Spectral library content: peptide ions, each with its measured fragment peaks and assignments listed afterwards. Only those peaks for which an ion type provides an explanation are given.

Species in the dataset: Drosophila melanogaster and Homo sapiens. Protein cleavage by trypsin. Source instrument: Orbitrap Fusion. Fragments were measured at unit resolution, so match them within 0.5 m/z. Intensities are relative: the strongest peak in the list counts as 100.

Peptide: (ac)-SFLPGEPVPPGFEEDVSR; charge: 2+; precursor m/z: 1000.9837
120.09 33 imm F
175.15 4 y1
259.08 54 b2-H2O
262.13 6 y2
277.09 24 b2
361.24 13 y3
390.11 22 b3
391.11 7 b3 13C
476.17 5 y4
518.32 8 y9++
566.84 100 y10++
605.15 5 y5
664.77 5 y12++
734.25 3 y6
806.59 34 y15++
863.08 3 y16++
881.25 3 y7
938.33 10 y8
939.27 5 y8 13C
1035.41 10 y9
1132.43 93 y10
1133.42 59 y10 13C
1328.57 17 y12
Assignment confidence: 0.99

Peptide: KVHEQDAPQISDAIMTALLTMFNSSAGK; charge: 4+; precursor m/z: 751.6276
120.09 23 imm F
130.03 14 y1-NH3
362.08 15 y4
404.58 14 b7++
494.27 15 b4
517.25 24 b9++
563.23 16 y6
573.78 26 b10++
622.30 32 b5
674.82 30 b12++
710.28 100 y7
711.20 33 y7 13C
766.86 57 b14++
808.25 20 b7
832.33 41 b15++
841.35 33 y8
882.95 17 b16++
909.51 26 b17-H2O++
918.36 34 b17++
942.32 90 y9
943.26 35 y9 13C
1055.34 18 y10
Assignment confidence: 0.99

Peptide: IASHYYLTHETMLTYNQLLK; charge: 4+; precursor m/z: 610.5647
136.08 57 imm Y
147.09 22 y1
157.14 7 a2
185.15 8 b2
243.12 14 y2-NH3
260.19 17 y2
356.20 13 y3-NH3
373.26 16 y3
389.90 8 y6++
501.36 10 y4
608.20 17 b10++
615.32 42 y5
616.32 16 y5 13C
649.95 69 b11-H2O++
658.94 100 b11++
715.48 28 b12-H2O++
724.46 35 b12++
735.27 9 b6
778.35 31 y6
779.35 19 y6 13C
781.37 13 b13++
822.51 33 b14-H2O++
831.46 8 b14++
848.35 8 b7
879.37 20 y7
880.36 12 y7 13C
Assignment confidence: 0.99

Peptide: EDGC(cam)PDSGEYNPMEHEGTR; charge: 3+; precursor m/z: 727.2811
136.02 11 imm Y
175.11 14 y1
217.05 9 a2
227.08 15 b2-H2O
245.02 15 b2
333.12 13 y3
462.13 9 y4 or b4
474.17 11 b9++ or y12+++
599.22 12 y5
661.10 11 b12++
710.45 16 y12++
753.82 18 y13++
811.42 14 y14++
859.93 100 y15++ or b15++
956.30 45 y8
957.28 25 y8 13C
1070.33 11 y9
Assignment confidence: 0.99

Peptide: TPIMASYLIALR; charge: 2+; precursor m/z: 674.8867
136.11 4 imm Y
171.08 28 a2
175.10 11 y1
199.11 27 b2
288.23 4 y2
294.19 10 b3-H2O
312.19 33 b3
342.20 10 y3-NH3
359.22 11 y3
415.17 6 a4
425.26 5 b4-H2O
443.19 13 b4
444.15 3 b4 13C
472.25 12 y4
496.16 5 b5-H2O
514.22 8 b5
585.34 15 y5
586.21 4 y5 13C
601.25 4 b6
624.45 21 y11++
748.35 17 y6
749.41 6 y6 13C
835.43 55 y7
836.40 18 y7 13C
889.49 3 y8-NH3
906.42 86 y8
907.41 34 y8 13C
1037.45 100 y9
1038.45 44 y9 13C
1150.54 34 y10
1151.55 18 y10 13C
Assignment confidence: 0.99